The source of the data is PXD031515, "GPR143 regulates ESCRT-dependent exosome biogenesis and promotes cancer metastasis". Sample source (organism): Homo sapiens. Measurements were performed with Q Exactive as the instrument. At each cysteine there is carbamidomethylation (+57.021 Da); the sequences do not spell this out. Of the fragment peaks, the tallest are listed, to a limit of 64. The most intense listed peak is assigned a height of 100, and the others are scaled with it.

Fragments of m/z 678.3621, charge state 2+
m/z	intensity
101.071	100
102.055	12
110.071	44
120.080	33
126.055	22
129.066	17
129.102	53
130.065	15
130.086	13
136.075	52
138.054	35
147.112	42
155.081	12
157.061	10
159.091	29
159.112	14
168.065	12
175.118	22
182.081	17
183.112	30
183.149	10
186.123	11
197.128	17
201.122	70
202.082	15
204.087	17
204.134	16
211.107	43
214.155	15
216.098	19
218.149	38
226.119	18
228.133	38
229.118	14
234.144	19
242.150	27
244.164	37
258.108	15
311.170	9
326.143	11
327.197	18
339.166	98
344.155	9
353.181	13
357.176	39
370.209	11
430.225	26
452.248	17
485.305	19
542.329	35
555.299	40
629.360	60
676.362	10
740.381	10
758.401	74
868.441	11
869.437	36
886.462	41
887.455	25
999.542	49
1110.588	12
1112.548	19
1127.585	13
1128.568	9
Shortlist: unknown
Observed mass: 1354.710 Da